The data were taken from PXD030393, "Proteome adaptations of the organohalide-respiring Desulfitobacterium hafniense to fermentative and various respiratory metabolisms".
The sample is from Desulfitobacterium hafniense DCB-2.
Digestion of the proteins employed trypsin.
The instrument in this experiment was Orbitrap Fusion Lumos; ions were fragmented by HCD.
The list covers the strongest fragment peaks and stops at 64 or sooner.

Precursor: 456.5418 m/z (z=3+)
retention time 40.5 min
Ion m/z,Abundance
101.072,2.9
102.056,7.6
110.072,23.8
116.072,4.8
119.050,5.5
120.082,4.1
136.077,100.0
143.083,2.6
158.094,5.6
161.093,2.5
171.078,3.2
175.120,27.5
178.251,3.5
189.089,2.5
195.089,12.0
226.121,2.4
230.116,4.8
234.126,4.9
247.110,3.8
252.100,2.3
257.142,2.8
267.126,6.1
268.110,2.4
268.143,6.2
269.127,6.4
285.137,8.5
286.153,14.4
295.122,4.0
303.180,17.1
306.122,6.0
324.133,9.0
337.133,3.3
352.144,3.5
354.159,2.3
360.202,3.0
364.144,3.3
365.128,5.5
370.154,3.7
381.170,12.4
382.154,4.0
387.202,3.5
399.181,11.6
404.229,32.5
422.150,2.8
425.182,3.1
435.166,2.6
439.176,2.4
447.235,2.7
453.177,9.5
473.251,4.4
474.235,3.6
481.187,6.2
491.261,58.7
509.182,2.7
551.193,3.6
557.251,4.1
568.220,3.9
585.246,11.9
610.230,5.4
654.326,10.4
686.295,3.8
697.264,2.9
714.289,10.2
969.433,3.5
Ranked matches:
#1 NFHGEEYSTQR (firm, 99%)
Modified residues: none
Theoretical neutral mass: 1366.5902 Da
Precursor mass error: +9.8 ppm
Matched intensity: 81%
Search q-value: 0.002
Residues whose order the peaks leave open: N1-H3, G4-E5
Explained peaks:
ion	m/z
imm(Q)	101.072
imm(E)	102.056
imm(H)	110.072
imm(F)	120.082
imm(Y)	136.077
y1-17	158.094
int ST-28	161.093
int ST-18	171.078
y1	175.120
int ST	189.089
int HG	195.089
int TQ	230.116
a2	234.126
int FH-28	257.142
int FH	285.137
y2-17	286.153
y2	303.180
int HGE-18	306.122
int HGE	324.133
b3-18	381.170
b3-17	382.154
y3-17	387.202
b3	399.181
y3	404.229
b7^2	439.176
int HGEE	453.177
y4-18	473.251
y4-17	474.235
y4	491.261
a5	557.251
b5-17	568.220
b5	585.246
y5	654.326
a6	686.295
b6-17	697.264
b6	714.289
y8	969.433